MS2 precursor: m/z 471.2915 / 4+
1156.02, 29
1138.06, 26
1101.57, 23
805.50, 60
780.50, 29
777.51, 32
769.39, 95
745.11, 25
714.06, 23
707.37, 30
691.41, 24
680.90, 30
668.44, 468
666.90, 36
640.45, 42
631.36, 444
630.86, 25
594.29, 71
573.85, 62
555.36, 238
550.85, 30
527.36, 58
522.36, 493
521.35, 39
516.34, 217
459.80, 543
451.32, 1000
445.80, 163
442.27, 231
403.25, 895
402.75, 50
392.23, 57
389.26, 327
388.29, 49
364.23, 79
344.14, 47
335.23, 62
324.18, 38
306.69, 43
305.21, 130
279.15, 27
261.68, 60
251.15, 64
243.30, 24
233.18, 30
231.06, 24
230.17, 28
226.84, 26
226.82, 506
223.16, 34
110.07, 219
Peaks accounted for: 451.32 = y1, 522.36 = y2, 261.68 = y2++, 442.27 = b1, 555.36 = b2, 668.44 = b3, 805.50 = b4, 403.25 = b4++, 459.80 = b5++, 516.34 = b6++, 573.85 = b7++, 631.36 = b8++, 680.90 = b9++, 527.36 = a2, 640.45 = a3, 777.51 = a4, 223.16 = internal IH-CO, 231.06 = internal N[Deamidated]D, 251.15 = internal IH, 344.14 = internal IN[Deamidated]D, 364.23 = internal IIH, 110.07 = imm. H, 305.21 = whole tag
Proposed sequence: [TMTpro]-HIIHLIN[Deamidated]DVAK[TMTpro]
Match confidence: 0.99
Molecular formula: C74[13C]14H146N18[15N]4O22 | Calculated mass: 1881.1333 Da | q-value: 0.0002 | Measured neutral mass: 1881.137 Da

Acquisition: The protein sample was treated with trypsin for digestion. Mass spectrometer: Orbitrap Fusion Lumos.